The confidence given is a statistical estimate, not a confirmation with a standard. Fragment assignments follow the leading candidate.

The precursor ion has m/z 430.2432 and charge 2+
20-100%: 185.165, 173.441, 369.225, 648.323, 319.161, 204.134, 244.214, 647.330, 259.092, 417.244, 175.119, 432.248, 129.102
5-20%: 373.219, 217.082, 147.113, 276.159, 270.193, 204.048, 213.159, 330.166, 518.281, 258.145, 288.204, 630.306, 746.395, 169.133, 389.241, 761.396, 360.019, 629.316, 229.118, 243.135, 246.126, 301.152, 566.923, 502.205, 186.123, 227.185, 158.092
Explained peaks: 129.102 y1-H2O, 147.113 y1, 185.165 a2, 213.159 b2, 258.145 y2-H2O, 276.159 y2, 389.241 y3, 518.281 y4, 629.316 y5-H2O, 630.306 y5-NH3, 647.330 y5, 746.395 y6
Best candidate: LVEEIEK (secure, 99%)
Modified residues: none; Formula: C38H66N8O14; Mass error: +2.3 ppm; Intensity explained: 29%; Backbone bonds with an ion: 6 of 6; Protein match: Tektin-1 (Tekt1, Q9DAJ2); Organism: Mus musculus

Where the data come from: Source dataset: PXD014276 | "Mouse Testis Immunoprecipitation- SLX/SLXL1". Source species: Mus musculus. Immunoprecipitation of SLX/SLXL1 from mouse testis lysate followed by mass spectrometry. Testes from wild type, Slx knockout, Slxl1 knockout and double knockout males were compared to identify interacting proteins. Sample conditions: material: testis lysate; treatment: SLX/SLXL1 antibody immunoprecipitation. For digestion, trypsin was used. Fragmentation method: HCD.